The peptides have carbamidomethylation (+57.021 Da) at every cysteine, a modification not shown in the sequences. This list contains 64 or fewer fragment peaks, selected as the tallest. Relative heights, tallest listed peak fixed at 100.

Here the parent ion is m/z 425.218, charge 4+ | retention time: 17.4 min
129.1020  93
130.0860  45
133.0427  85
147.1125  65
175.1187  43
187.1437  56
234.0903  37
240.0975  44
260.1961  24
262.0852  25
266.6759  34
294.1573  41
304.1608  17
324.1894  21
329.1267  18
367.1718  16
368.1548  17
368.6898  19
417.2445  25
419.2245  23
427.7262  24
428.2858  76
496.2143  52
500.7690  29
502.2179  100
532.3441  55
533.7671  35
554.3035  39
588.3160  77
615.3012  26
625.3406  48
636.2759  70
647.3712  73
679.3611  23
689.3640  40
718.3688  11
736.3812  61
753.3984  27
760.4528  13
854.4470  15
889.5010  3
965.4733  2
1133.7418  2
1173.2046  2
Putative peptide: CRQGLQTTQAHLER (confidence 99%)
Modifications: only the fixed ones; Molecular formula: C68H116N26O23S; Intensity explained: 30%; Residues the ladder does not order: C1-G4, Q6-T7
Assignments:
129.1020  93 ?
130.0860  45 ?
133.0427  85 a1
147.1125  65 ?
175.1187  43 y1
187.1437  56 ?
234.0903  37 ?
240.0975  44 ?
260.1961  24 ?
262.0852  25 ?
266.6759  34 ?
294.1573  41 ?
304.1608  17 y2
324.1894  21 ?
329.1267  18 ?
367.1718  16 ?
368.1548  17 ?
368.6898  19 y6-NH3(2+)
417.2445  25 y3
419.2245  23 ?
427.7262  24 y7(2+)
428.2858  76 ?
496.2143  52 ?
500.7690  29 ?
502.2179  100 b4
532.3441  55 ?
533.7671  35 y9-NH3(2+)
554.3035  39 y4
588.3160  77 ?
615.3012  26 b5
625.3406  48 y5
636.2759  70 ?
647.3712  73 ?
679.3611  23 ?
689.3640  40 ?
718.3688  11 ?
736.3812  61 ?
753.3984  27 y6
760.4528  13 ?
854.4470  15 y7
889.5010  3 ?
965.4733  2 ?
1133.7418  2 ?
1173.2046  2 ?

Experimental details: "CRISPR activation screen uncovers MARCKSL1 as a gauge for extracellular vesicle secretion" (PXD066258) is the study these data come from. The biological source of the sample is Homo sapiens. The proteins were cleaved with trypsin. For these spectra the fragmentation method was HCD.